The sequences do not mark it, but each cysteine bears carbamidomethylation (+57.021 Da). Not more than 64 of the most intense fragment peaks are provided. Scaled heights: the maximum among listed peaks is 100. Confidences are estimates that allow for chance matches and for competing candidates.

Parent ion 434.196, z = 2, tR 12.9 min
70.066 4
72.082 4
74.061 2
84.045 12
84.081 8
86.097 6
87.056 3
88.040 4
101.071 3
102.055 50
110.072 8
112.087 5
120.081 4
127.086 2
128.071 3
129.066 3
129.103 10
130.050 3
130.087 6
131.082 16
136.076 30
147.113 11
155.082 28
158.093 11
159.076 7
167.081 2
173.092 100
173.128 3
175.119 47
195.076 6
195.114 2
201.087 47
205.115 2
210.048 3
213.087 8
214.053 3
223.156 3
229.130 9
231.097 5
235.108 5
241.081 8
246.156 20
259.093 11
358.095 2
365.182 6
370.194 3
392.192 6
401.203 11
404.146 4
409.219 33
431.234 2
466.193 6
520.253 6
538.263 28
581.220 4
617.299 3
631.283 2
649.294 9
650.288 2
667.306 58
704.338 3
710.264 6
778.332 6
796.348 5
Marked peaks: 175.12 [y(1)], 246.16 [y(2)], 409.22 [y(3)], 538.26 [y(4)], 667.31 [y(5)], 796.35 [y(6)], 201.09 [b(2)], 158.09 [y(1)-NH3], 229.13 [y(2)-NH3], 392.19 [y(3)-NH3], 520.25 [y(4)-H2O], 649.29 [y(5)-H2O], 778.33 [y(6)-H2O], 173.09 [a(2)], 231.10 [EE-CO internal], 235.11 [YA internal], 241.08 [EE-H2O internal], 259.09 [EE internal], 84.05 [Imm-E-H2O], 102.06 [Imm-E], 112.09 [Imm-R-NH3], 136.08 [Imm-Y]
Candidates, best first:
* AEEEYAR (0.99)
Molecular formula: C36H54N10O15
Monoisotopic mass: 866.3770 Da
Intensity explained: 70%
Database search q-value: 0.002
Protein match: Protein F37C4.5 (F37C4.5, O44400)
Protein positions: 175-181
Neutral mass: 866.377 Da
Order taken from the database: none

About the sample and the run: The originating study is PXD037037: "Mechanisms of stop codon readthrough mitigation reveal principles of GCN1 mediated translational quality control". The study covers Caenorhabditis elegans and Homo sapiens. The proteins were cleaved with trypsin. Run on Q Exactive HF, fragmented with HCD.